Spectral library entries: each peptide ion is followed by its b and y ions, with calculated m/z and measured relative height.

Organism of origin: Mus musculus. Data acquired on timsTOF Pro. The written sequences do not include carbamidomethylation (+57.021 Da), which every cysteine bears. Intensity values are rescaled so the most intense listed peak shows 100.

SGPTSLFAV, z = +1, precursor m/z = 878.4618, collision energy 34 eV
536.308; 77 = y5
543.277; 57 = b6
690.346; 100 = b7
734.408; 83 = y7
761.383; 57 = b8

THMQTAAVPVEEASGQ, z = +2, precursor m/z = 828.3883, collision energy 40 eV
362.167; 45 = y4
370.154; 61 = b3
491.210; 40 = y5
498.213; 41 = b4
599.261; 48 = b5
620.252; 100 = y6
670.298; 43 = b6
741.335; 66 = b7
816.373; 83 = y8
840.403; 83 = b8
915.442; 58 = y9
937.456; 17 = b9
986.479; 32 = y10
1036.524; 7 = b10

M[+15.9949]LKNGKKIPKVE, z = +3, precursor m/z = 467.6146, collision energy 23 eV
344.694; 24 = b6++
357.231; 32 = y6++
375.224; 19 = y3
389.222; 22 = b3
408.742; 22 = b7++
465.284; 44 = b8++
472.277; 100 = y4
503.265; 13 = b4
506.811; 11 = y9++
560.286; 14 = b5
570.859; 53 = y10++
577.858; 36 = b10++
585.361; 28 = y5
627.392; 27 = b11++
627.401; 36 = y11++
688.381; 17 = b6
713.456; 26 = y6
816.476; 28 = b7
841.551; 14 = y7
929.560; 12 = b8

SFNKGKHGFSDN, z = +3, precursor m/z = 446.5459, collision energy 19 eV
335.120; 24 = y3
349.151; 19 = b3
400.214; 20 = b7++
428.725; 24 = b8++
477.246; 16 = b4
495.244; 19 = y9++
502.259; 29 = b9++
545.775; 27 = b10++
552.265; 37 = y10++
603.289; 100 = b11++
625.799; 25 = y11++
662.362; 16 = b6
676.269; 4 = y6
856.442; 6 = b8

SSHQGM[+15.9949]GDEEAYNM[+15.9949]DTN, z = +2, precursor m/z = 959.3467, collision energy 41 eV
349.135; 82 = y3
440.189; 90 = b4
496.171; 84 = y4
610.214; 66 = y5
644.246; 48 = b6
701.267; 69 = b7
773.277; 63 = y6
816.294; 100 = b8
844.314; 49 = y7
945.337; 10 = b9
973.357; 82 = y8
1074.379; 13 = b10
1102.399; 10 = y9

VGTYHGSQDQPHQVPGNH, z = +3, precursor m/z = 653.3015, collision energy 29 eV
327.141; 5 = y3
394.694; 6 = y7++
421.208; 12 = b4
424.194; 21 = y4
443.220; 22 = y8++
473.207; 14 = b9++
507.249; 16 = y9++
523.262; 11 = y5
537.236; 12 = b10++
558.267; 9 = b5
564.763; 8 = y10++
615.289; 8 = b6
651.321; 11 = y6
654.292; 100 = b12++
672.308; 5 = y12++
700.819; 17 = y13++
702.321; 6 = b7
718.321; 9 = b13++
767.855; 15 = b14++
769.348; 15 = y14++
788.380; 10 = y7
816.382; 7 = b15++
830.379; 6 = b8
844.892; 9 = b16++
850.880; 13 = y15++
885.433; 10 = y8
901.404; 11 = y16++
901.914; 21 = b17++
945.406; 16 = b9
1013.491; 6 = y9
1073.465; 3 = b10

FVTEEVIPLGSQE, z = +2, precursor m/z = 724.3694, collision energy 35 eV
477.234; 33 = b4
606.277; 25 = b5
630.309; 100 = y6
705.345; 15 = b6
743.393; 77 = y7
818.429; 36 = b7
915.482; 37 = b8
1028.566; 36 = b9

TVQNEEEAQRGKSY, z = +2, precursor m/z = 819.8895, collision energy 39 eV
329.182; 74 = b3
397.208; 43 = y3
454.230; 78 = y4
572.267; 69 = b5
610.331; 100 = y5
701.310; 66 = b6
738.389; 76 = y6
809.426; 88 = y7
830.353; 16 = b7
901.390; 92 = b8
938.469; 58 = y8
1067.512; 74 = y9